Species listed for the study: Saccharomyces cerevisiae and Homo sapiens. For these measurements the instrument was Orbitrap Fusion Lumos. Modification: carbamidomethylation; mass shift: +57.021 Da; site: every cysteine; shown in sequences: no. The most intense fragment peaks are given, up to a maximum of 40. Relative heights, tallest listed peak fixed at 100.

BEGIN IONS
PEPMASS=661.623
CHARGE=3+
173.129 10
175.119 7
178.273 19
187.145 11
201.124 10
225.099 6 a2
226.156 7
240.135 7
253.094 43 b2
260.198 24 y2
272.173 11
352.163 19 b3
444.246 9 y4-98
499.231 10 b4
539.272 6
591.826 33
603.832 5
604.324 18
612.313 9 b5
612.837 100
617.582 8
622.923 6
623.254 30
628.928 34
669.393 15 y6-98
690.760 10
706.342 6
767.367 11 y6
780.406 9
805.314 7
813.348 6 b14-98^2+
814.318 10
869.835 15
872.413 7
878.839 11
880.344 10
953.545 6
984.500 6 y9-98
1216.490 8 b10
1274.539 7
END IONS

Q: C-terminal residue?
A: The residue is lysine (K).

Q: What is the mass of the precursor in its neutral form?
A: (m/z − 1.00728) × 3 = 1981.847 Da.

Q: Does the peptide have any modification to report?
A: Yes: phosphorylation on S13.

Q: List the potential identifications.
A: DHVFLCEGEEPKS(+79.97)DLK
Match confidence: confident, 99%

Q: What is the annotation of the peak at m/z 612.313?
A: m/z 612.313 is identified as b5, representing the first 5 residues (DHVFL), charge 1+.